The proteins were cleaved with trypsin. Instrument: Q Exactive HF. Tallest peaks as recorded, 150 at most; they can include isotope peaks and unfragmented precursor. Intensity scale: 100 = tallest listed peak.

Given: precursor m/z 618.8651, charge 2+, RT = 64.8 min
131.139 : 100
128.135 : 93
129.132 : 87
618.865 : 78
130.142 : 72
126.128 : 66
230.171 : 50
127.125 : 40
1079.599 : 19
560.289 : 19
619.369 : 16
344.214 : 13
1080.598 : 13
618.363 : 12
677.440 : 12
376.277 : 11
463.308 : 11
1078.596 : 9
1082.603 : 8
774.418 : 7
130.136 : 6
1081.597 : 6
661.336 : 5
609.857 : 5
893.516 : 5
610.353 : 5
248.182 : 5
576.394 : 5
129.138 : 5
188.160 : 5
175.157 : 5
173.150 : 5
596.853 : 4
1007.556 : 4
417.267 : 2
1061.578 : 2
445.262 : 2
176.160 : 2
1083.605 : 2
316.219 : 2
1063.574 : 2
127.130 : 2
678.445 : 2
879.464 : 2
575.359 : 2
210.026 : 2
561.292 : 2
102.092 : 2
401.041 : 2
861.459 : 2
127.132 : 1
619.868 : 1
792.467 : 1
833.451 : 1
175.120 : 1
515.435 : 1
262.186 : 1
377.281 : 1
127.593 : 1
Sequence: [+229.1629]-NTDTLSK[+229.1629]
How sure: 0.99
Mods: a TMT 6/10/11-plex tag on the N-terminus and a TMT 6/10/11-plex tag on K7
Elemental formula: C47[13C]8H95N11[15N]2O18
Bond coverage: 6 of 6
Measured neutral mass: 1235.716 Da
Order not shown by the fragments: none
Labelled peaks:
reporter ion 126.128
reporter ion 127.125
reporter ion 127.130
reporter ion 127.132
reporter ion 128.135
reporter ion 129.132
reporter ion 129.138
reporter ion 130.136
reporter ion 130.142
reporter ion 131.139
whole tag 230.171
a1 316.219
b1 344.214
y1 376.277
y1 isotope 377.281
a2 417.267
b2 445.262
y2 463.308
b3 560.289
b3 isotope 561.292
y3 576.394
precursor-H2O(2+) 609.857
precursor-H2O(2+) isotope 610.353
precursor(2+) 618.865
precursor(2+) isotope 619.369
precursor(2+) 2nd isotope 619.868
b4 661.336
y4 677.440
y4 isotope 678.445
b5 774.418
y5 792.467
b6 861.459
y6 893.516